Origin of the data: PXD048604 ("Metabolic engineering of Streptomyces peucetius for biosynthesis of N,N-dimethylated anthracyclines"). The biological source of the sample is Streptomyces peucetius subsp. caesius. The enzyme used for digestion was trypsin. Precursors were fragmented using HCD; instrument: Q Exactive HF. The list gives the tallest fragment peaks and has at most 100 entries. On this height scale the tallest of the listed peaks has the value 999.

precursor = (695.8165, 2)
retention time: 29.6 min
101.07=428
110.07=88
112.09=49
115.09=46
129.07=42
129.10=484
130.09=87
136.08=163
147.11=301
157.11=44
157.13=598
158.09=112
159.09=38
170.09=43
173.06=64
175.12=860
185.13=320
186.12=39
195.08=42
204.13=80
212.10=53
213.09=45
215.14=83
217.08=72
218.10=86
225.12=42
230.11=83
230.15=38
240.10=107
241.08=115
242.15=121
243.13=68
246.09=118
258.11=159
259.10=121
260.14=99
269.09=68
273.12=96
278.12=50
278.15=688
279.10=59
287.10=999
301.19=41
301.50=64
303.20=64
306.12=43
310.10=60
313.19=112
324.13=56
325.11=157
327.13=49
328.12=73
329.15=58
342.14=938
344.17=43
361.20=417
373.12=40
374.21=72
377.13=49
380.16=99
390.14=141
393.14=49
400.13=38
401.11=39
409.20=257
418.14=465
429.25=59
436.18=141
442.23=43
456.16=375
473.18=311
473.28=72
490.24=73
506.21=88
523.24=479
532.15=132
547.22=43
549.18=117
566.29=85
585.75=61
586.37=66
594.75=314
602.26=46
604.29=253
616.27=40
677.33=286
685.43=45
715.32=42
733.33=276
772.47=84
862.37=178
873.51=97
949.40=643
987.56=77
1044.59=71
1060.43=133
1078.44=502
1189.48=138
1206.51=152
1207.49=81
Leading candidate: ALQESEENEWR, secure
Modified residues: none; Calculated mass: 1389.6161 Da; Error: +1.7 ppm; Intensity explained: 35%; Protein match: DUF349 domain-containing protein (OGH68_06205, A0ABY6I2P8); Protein positions: 333-343; Protein's organism: Streptomyces peucetius; Neutral mass: 1389.618 Da; Residues whose order the peaks leave open: A1-L2
Peak labels: y1 at 175.12, y2 at 361.20, y3 at 490.24, y4 at 604.29, y5 at 733.33, y6 at 862.37, y7 at 949.40, y8 at 1078.44, y9 at 1206.51, b2 at 185.13, b3 at 313.19, b4 at 442.23, y1-H2O at 157.11, y1-NH3 at 158.09, y2-NH3 at 344.17, y5-H2O at 715.32, y8-H2O at 1060.43, y9-NH3 at 1189.48, y9-H2O(2+) at 594.75, a2 at 157.13, immonium Q at 101.07, immonium R-NH3 at 112.09, immonium W at 159.09